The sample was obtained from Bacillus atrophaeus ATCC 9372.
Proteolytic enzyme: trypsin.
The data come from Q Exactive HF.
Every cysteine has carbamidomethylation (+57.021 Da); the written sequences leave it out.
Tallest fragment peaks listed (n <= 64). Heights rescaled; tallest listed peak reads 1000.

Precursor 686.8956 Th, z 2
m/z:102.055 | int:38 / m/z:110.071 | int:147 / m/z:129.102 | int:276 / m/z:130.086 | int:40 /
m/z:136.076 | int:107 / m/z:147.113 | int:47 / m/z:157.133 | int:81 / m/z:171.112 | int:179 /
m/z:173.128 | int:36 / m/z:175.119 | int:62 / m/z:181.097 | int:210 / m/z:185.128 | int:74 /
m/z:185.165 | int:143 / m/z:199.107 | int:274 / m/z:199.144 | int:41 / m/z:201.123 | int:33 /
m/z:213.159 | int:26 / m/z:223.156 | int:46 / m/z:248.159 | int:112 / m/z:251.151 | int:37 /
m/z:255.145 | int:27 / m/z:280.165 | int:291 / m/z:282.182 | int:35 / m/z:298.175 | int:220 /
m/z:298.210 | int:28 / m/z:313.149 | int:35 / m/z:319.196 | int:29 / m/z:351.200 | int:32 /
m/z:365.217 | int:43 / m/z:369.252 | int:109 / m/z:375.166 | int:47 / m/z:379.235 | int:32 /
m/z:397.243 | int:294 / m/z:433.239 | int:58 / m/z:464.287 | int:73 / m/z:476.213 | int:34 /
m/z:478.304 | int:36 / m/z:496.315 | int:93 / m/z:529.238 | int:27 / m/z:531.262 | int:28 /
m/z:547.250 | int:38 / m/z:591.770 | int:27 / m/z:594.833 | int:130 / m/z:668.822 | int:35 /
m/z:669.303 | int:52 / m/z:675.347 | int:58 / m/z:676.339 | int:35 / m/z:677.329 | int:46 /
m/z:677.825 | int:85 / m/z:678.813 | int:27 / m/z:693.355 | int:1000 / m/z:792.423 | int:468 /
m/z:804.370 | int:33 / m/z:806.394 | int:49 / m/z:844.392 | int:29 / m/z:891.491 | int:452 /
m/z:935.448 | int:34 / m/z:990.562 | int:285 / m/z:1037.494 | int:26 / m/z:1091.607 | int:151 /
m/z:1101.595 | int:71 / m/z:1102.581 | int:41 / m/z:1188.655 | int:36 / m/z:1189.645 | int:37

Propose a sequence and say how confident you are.
IAPTVVVPYNTAK [99%]

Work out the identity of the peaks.
147.11  y1
319.20  y3
433.24  y4
693.36  y6
792.42  y7
891.49  y8
990.56  y9
1091.61  y10
1188.66  y11
594.83  y11^2+
185.13  b2
282.18  b3
129.10  y1-18
130.09  y1-17
201.12  y2-17
675.35  y6-18
365.22  b4-18
464.29  b5-18
157.13  a2
171.11  internal-PT-28
181.10  internal-PT-18
199.11  internal-PT
199.14  internal-VV
280.17  internal-PTV-18
298.18  internal-PTV
298.21  internal-VVV
375.17  internal-PYN
397.24  internal-PTVV
476.21  internal-PYNT
496.32  internal-PTVVV
547.25  internal-PYNTA
136.08  Imm-Y

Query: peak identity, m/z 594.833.
The peak at m/z 594.833 is the ion y11^2+, which here means the last 11 residues (PTVVVPYNTAK), charge 2+.

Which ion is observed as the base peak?
Assignment for m/z 693.355: y6, i.e. the last 6 residues (PYNTAK), charge 1+.